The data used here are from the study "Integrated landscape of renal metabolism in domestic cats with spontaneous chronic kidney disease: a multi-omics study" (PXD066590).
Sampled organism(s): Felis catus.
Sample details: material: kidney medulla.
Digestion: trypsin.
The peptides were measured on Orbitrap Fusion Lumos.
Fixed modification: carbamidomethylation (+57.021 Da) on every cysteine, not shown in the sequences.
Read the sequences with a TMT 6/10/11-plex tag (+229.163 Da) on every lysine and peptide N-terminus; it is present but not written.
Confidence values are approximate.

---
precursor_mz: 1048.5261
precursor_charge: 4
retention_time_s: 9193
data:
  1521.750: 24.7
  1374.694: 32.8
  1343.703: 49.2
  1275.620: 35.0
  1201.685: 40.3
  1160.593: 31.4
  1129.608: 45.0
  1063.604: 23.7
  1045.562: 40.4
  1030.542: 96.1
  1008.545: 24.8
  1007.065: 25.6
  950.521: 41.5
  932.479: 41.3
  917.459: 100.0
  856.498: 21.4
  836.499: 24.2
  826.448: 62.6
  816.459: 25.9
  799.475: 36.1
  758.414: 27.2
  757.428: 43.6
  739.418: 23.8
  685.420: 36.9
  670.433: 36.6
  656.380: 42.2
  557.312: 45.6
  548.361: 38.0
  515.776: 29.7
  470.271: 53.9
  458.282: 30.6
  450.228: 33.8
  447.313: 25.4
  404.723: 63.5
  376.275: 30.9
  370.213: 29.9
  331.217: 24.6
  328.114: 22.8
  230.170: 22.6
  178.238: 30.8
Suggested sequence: TPEVTCLVVDLGPDDSDVQITWFVDNTEMHTAK, 50%; else TPEVTCLVVDLGPDDSNVQITWFVDNTEMHTAK selected as M+1, 50%
The fragments do not clearly separate these candidates.
Peak annotations (first sequence): 917.459 is b6; 1030.542 is b7; 1343.703 is b10; 557.312 is b3; 1129.608 is b8; 757.428 is b5; 656.380 is b4; 548.361 is y3; 685.420 is y4; 1275.620 is y9; 1374.694 is y10; 1160.593 is y8; 376.275 is y1; 816.459 is y5; 447.313 is y2; 1521.750 is y11; 331.217 is b1; 739.418 is b5-H2O; 328.114 is int PDD; 230.170 is whole tag